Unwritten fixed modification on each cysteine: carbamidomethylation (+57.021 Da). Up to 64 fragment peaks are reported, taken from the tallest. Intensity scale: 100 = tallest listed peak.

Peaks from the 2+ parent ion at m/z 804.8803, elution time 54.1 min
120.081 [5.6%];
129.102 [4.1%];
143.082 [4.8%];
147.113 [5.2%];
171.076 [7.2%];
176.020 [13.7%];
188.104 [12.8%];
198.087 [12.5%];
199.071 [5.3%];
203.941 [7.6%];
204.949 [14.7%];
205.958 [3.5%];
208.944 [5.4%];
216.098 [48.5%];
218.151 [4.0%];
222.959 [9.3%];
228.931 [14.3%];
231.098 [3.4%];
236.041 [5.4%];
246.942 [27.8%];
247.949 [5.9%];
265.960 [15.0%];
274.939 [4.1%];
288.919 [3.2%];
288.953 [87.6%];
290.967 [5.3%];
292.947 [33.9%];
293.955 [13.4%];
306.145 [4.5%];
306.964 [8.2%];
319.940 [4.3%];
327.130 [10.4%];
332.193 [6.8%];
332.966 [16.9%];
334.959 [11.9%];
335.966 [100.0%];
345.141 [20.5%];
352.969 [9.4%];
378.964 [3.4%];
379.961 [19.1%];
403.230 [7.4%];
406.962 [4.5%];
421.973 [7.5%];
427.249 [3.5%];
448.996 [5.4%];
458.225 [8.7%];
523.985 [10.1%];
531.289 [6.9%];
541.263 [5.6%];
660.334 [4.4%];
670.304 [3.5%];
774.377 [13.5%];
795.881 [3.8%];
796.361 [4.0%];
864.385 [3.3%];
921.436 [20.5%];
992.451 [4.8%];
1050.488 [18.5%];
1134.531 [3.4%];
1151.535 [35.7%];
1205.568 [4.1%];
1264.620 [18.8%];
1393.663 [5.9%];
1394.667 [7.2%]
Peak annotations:
y1: 147.113
y2: 218.151
y3: 332.193
y4: 403.230
y5: 531.289
y6: 660.334
y7: 774.377
y8: 921.436
y9: 1050.488
y10: 1151.535
y11: 1264.620
y12: 1393.663
b2: 216.098
b3: 345.141
b4: 458.225
y1-H2O: 129.102
b2-H2O: 198.087
b2-NH3: 199.071
b3-H2O: 327.130
b5-H2O: 541.263
b6-H2O: 670.304
a2: 188.104
parent-H2O++: 795.881
parent-NH3++: 796.361
immonium F: 120.081
y12 isotope: 1394.667
Candidate: NTELTEFNEQANAK
Reliability: 99%
Mods: none
From protein: Myosin-3 (WBGene00094650, A0A2A6C1A8)
Measured neutral mass: 1607.746 Da
Order not shown by the fragments: N1-T2

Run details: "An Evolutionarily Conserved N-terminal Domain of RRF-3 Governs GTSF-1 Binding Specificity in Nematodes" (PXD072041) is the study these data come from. Species in the dataset: Caenorhabditis briggsae and Pristionchus pacificus. Sample conditions: material: whole animals (gravid adults); genotype: wild type; treatment: IgG control (rabbit IgG); time: adult; extract: immunoprecipitation. Proteolytic enzyme: trypsin. Acquired on Q Exactive Plus with HCD.